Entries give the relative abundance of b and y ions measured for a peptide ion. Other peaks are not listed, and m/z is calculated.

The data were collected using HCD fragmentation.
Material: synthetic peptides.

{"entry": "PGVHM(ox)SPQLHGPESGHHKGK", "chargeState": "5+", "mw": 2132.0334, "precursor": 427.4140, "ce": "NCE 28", "peaks": [[147.113, 210, "y1"], [155.081, 280, "b2"], [196.108, 509, "b4(2+)"], [204.134, 400, "y2"], [235.148, 350, "y4(2+)"], [254.150, 40, "b3"], [269.626, 320, "b5(2+)"], [303.677, 50, "y5(2+)"], [313.142, 240, "b6(2+)"], [326.170, 110, "y9(3+)"], [332.229, 290, "y3"], [345.177, 100, "y10(3+)"], [367.515, 130, "b10(3+)"], [375.704, 260, "y7(2+)"], [386.522, 50, "b11(3+)"], [390.864, 210, "y11(3+)"], [391.209, 619, "b4"], [425.697, 529, "b8(2+)"], [428.558, 50, "y12(3+)"], [440.225, 120, "y8(2+)"], [461.887, 50, "b13(3+)"], [469.288, 470, "y4"], [471.244, 140, "y13(3+)"], [482.239, 50, "b9(2+)"], [488.752, 390, "y9(2+)"], [503.595, 749, "y14(3+)"], [517.262, 999, "y10(2+)"], [532.606, 200, "y15(3+)"], [550.769, 50, "b10(2+)"], [579.280, 60, "b11(2+)"], [585.792, 519, "y11(2+)"], [625.276, 140, "b6"], [642.334, 240, "y12(2+)"], [660.327, 50, "y18(3+)"], [663.369, 60, "y6"], [692.327, 60, "b13(2+)"], [706.363, 60, "y13(2+)"], [750.401, 160, "y7"], [754.889, 190, "y14(2+)"], [764.354, 60, "b15(2+)"], [850.388, 170, "b8"], [976.496, 70, "y9"], [1033.517, 110, "y10"]]}

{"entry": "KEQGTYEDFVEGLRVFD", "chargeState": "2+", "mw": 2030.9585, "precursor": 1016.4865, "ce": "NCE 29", "peaks": [[258.145, 245, "b2"], [386.203, 245, "b3"], [536.283, 421, "y4"], [544.273, 386, "b5"], [706.388, 981, "y6"], [707.336, 315, "b6"], [826.899, 438, "b14(2+)"], [835.431, 876, "y7"], [836.378, 280, "b7"], [876.434, 368, "b15(2+)"], [887.918, 210, "y15(2+)"], [934.499, 508, "y8"], [949.968, 841, "b16(2+)"], [951.405, 719, "b8"], [1081.568, 999, "y9"], [1098.474, 193, "b9"], [1196.595, 631, "y10"], [1197.542, 315, "b10"], [1325.637, 491, "y11"], [1488.701, 210, "y12"]]}

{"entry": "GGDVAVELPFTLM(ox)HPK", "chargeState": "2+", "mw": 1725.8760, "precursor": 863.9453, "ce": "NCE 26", "peaks": [[230.077, 50, "b3"], [244.166, 60, "y2"], [329.146, 90, "b4"], [381.224, 40, "y3"], [400.183, 240, "b5"], [493.760, 40, "y8(2+)"], [499.251, 170, "b6"], [528.260, 30, "y4"], [550.302, 20, "y9(2+)"], [614.823, 10, "y10(2+)"], [628.294, 190, "b7"], [641.344, 30, "y5"], [664.358, 50, "y11(2+)"], [699.876, 60, "y12(2+)"], [741.378, 220, "b8"], [742.392, 90, "y6"], [749.410, 10, "y13(2+)"], [889.460, 30, "y7"], [985.499, 20, "b10"], [986.513, 999, "y8"], [1099.597, 220, "y9"], [1228.639, 320, "y10"], [1327.708, 130, "y11"], [1398.745, 70, "y12"], [1483.725, 10, "b14"]]}

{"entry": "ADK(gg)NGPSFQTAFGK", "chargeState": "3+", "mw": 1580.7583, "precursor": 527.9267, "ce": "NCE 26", "peaks": [[147.113, 180, "y1"], [187.071, 220, "b2"], [204.134, 260, "y2"], [300.640, 50, "b5(2+)"], [326.177, 100, "y6(2+)"], [351.203, 280, "y3"], [392.683, 60, "b7(2+)"], [399.711, 120, "y7(2+)"], [422.240, 300, "y4"], [429.209, 110, "b3"], [491.753, 280, "y9(2+)"], [520.264, 200, "y10(2+)"], [523.287, 999, "y5"], [543.252, 140, "b4"], [577.285, 60, "y11(2+)"], [600.274, 290, "b5"], [651.346, 889, "y6"], [698.354, 320, "y12(2+)"], [755.868, 110, "y13(2+)"], [784.358, 250, "b7"], [798.414, 500, "y7"], [885.446, 490, "y8"], [931.427, 90, "b8"], [982.499, 60, "y9"], [1039.521, 60, "y10"], [1153.564, 60, "y11"]]}